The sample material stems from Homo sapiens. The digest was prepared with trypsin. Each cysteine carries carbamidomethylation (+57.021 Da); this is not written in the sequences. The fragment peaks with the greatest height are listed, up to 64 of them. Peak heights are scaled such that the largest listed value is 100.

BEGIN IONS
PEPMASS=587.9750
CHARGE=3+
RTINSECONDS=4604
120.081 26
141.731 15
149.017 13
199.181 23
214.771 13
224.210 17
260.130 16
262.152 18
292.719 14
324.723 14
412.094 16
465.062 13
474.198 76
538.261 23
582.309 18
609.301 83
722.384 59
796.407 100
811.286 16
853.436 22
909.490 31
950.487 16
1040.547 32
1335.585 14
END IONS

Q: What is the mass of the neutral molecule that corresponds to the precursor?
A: 1760.903 Da, the result of (m/z minus 1.00728) times 3.

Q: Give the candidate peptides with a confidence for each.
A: RPAAWVDLMIAFESR
Assignment confidence: 99%

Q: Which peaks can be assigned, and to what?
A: y2 = 262.152; y4 = 538.261; y5 = 609.301; y6 = 722.384; y7 = 853.436; b5 = 582.309; b7 = 796.407; b8 = 909.490; b9 = 1040.547; imm F = 120.081

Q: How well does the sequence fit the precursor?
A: Taking 587.9750 as the calculated m/z, the error equals 0.0 ppm.